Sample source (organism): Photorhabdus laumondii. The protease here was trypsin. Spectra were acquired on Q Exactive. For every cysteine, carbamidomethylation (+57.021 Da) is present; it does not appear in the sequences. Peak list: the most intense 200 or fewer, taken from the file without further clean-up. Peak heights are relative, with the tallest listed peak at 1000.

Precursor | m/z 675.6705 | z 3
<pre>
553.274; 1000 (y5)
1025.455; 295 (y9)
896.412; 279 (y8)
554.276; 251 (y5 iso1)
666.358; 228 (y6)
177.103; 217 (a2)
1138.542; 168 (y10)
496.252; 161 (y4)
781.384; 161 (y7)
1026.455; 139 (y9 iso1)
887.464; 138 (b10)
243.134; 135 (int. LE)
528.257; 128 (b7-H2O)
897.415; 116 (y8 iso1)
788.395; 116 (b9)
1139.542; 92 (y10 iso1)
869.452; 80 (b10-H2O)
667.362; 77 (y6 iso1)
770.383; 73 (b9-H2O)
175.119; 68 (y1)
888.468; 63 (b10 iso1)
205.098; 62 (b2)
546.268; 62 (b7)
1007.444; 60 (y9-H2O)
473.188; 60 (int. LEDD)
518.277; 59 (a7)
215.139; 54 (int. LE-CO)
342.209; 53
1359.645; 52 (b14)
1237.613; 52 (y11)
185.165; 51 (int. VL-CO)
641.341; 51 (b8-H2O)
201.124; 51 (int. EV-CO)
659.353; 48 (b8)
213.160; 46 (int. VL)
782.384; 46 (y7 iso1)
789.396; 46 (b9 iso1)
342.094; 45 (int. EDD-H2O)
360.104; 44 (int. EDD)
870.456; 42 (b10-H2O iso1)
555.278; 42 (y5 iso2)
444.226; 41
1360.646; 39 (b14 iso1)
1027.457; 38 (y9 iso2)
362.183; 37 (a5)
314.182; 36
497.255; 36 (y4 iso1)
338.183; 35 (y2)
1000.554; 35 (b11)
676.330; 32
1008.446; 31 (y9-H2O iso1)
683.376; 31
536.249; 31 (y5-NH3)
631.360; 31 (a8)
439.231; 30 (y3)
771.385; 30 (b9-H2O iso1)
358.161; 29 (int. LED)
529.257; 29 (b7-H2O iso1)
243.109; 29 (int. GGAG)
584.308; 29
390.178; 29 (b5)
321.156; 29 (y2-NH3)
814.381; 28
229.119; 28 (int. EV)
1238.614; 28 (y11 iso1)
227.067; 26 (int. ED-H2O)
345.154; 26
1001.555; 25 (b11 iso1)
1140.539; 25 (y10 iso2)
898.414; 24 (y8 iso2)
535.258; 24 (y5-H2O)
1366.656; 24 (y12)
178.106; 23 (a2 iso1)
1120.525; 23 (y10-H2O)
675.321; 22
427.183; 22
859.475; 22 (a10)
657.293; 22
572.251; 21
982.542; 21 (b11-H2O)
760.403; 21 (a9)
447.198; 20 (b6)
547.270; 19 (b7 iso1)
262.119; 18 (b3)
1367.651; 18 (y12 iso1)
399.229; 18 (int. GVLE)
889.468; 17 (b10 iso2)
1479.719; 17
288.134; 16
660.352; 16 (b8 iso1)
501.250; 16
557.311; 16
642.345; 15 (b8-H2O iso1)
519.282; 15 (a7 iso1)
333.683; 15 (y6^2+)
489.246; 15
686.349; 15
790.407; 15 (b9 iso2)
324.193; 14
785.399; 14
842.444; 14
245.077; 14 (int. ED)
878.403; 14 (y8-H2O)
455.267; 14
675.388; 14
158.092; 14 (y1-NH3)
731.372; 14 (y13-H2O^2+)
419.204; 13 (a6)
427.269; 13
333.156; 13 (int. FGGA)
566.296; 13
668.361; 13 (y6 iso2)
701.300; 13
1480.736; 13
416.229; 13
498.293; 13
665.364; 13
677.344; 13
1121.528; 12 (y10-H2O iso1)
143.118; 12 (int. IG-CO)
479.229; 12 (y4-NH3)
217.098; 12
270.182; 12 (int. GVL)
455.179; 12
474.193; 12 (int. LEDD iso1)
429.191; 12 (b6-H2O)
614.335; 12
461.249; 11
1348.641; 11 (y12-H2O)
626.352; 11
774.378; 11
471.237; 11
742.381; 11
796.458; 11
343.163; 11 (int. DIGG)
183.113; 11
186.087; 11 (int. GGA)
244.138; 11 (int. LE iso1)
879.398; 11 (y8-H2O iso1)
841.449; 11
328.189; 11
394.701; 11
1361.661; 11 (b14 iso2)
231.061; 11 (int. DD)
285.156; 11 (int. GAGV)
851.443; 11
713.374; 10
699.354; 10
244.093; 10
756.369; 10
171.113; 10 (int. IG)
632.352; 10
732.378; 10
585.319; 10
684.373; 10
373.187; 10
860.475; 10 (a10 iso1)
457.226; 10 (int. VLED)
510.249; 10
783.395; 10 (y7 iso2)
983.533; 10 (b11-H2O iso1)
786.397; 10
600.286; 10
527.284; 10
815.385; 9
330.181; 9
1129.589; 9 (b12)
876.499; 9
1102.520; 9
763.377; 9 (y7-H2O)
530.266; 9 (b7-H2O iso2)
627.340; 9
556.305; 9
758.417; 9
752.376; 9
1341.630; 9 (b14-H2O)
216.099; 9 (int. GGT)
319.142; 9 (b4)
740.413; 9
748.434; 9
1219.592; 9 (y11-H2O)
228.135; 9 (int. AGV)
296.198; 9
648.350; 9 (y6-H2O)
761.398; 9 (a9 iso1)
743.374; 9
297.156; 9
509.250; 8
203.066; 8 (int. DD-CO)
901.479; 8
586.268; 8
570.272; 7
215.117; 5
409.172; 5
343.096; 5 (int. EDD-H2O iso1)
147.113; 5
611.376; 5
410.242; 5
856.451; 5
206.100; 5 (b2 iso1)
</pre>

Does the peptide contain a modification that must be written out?
No, none to report.

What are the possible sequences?
GFGGAGVLEVLEDDIGGTYR (confidence 0.99)